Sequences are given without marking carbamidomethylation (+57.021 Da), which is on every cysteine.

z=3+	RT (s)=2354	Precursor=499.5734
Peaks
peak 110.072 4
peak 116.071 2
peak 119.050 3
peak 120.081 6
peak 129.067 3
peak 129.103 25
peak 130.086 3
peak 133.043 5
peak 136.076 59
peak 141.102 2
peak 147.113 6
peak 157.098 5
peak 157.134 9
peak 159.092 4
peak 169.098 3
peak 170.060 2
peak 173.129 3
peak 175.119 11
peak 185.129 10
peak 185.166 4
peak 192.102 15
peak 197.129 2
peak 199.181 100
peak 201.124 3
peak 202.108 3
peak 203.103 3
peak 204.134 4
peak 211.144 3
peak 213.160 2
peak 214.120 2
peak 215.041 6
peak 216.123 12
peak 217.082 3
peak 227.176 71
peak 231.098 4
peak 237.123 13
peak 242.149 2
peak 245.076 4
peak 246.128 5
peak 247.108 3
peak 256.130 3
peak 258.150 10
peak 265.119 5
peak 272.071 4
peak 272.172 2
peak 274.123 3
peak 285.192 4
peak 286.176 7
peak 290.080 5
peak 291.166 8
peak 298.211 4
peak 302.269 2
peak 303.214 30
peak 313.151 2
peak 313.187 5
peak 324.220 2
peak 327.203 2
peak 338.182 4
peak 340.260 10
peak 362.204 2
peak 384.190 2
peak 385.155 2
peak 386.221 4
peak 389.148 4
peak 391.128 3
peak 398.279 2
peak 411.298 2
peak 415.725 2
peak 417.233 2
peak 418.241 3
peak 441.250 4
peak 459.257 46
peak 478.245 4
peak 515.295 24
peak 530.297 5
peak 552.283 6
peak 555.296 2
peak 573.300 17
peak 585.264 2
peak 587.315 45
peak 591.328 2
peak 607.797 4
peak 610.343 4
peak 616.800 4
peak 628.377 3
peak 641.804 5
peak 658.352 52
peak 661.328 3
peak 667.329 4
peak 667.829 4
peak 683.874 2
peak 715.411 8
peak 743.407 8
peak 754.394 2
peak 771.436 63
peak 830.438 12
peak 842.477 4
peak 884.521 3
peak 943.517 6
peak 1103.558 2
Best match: YTECLDSLPDKR
Conf.: 0.99
Modifications: only the fixed ones; Monoisotopic mass: 1495.6977 Da; Error: +0.5 ppm; Explained intensity: 25%; Cleavages seen: 11 of 11; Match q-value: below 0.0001; Observed mass: 1495.698 Da
Assignments: immonium Y 136.076, y2 303.214, y4 515.295, a2 237.123, y7 830.438, y1 175.119, y4 2+ 258.150, y6 715.411, y8 943.517, y9 2+ 552.283, b2 265.119, immonium C(cam) 133.043, internal-CLD 389.148, y10-H2O 2+ 607.797, y11 2+ isotope 667.829, y11 2+ 667.329, y10 2+ 616.800, internal-TEC 391.128, b2-H2O 247.108, y3 418.241, y5 628.377, y7 2+ 415.725, y9 1103.558
Probable second peptide in the scan: IIIAGAPASGK (2+), giving y1 147.113, y2 204.134, b2 227.176, y3 291.166, b3 340.260, y4 362.204, b4 411.298, y5 459.257, y6 530.297, y7 587.315, y8 658.352, y9 771.436, y10 884.521

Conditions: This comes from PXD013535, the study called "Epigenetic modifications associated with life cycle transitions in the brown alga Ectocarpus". The material is from Ectocarpus siliculosus. Recorded for this sample: strain: Ec32; material: histones from isolated nuclei; extract: acid-extracted histones, SDS-PAGE gel band, protease digest. The protease here was trypsin. MS2 spectra: HCD, acquired on Q Exactive HF-X.